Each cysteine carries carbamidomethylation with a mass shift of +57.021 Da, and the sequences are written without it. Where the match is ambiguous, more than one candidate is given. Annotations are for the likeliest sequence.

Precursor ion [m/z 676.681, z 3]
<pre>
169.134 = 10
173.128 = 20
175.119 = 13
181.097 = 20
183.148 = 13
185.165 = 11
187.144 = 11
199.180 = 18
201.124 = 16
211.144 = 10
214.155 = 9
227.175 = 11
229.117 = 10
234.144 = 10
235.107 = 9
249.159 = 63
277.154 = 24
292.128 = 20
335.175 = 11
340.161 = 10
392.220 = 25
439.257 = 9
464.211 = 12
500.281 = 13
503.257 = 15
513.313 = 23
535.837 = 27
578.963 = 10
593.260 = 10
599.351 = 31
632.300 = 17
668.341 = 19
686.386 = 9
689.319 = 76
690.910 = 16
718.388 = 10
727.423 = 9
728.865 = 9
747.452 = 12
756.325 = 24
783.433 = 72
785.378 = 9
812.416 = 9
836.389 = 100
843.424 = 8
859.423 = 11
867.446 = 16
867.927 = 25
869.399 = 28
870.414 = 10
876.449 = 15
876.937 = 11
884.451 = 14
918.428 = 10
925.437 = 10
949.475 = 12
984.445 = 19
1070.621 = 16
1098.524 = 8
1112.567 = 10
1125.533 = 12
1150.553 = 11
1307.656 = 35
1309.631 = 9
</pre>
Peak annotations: 335.175 y3 +MGK; 593.260 y5 +EE; 756.325 y6 +Y; 1307.656 y11; 812.416 y14²⁺ +STK; 876.449 y15²⁺ +Q; 277.154 b2 +YL; 867.446 y15-H2O²⁺; 867.927 y15-NH3²⁺; 249.159 a2; 439.257 int. PIID
Peptide candidates:
* YLQSTKPIIDLYEEMGK (confidence 0.99)
Monoisotopic mass: 2027.0285 Da
Explained intensity: 21%
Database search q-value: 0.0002
Source protein: UMP-CMP kinase (Cmpk1, A0A9J7FEN5)
Measured neutral mass: 2027.021 Da
Peptide ends: one end was not made by the enzyme

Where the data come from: This sample is of Cricetulus griseus origin. Experimental condition: strain: CHO-K1 (monoclonal antibody producing); material: cells; medium: SFM-II; treatment: 37 °C (no shift). Peptides were generated by digestion with trypsin. Setup: Orbitrap Eclipse, HCD.